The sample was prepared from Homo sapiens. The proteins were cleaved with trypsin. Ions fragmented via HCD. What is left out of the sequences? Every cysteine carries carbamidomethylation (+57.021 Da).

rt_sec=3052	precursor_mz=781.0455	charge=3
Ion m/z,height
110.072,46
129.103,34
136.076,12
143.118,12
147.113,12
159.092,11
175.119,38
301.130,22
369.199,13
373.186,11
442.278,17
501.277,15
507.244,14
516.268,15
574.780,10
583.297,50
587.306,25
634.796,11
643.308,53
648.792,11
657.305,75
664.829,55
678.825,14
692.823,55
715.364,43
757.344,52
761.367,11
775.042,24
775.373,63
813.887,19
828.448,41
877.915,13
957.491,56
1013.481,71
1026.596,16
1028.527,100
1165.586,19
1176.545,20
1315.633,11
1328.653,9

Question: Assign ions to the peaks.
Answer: y1 at 175.12, y3 at 369.20, y4 at 516.27, y5 at 587.31, y6 at 715.36, y7 at 828.45, y8 at 957.49, y9 at 1028.53, y10 at 1165.59, y10++ at 583.30, y11 at 1328.65, y11++ at 664.83, b3 at 373.19, b4 at 501.28, b8 at 1013.48, b8++ at 507.24, b9 at 1176.55, b10++ at 657.31, b11++ at 692.82, b12++ at 757.34, b13++ at 813.89, b14++ at 877.92, y10-NH3++ at 574.78, b10-NH3++ at 648.79, precursor-H2O+++ at 775.04, precursor-NH3+++ at 775.37, int. NW at 301.13, imm. H at 110.07, imm. Y at 136.08, imm. W at 159.09

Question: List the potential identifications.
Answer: RSEKPNWDYHAEIQAFGHR
Estimated confidence: near certain
Alternative assignments: none

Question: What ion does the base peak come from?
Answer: The peak at m/z 1028.527 belongs to y9, i.e. the last 9 residues (AEIQAFGHR), charge 1+.

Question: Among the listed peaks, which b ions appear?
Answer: b3, b4, b8, b9, b10, b11, b12, b13 and b14.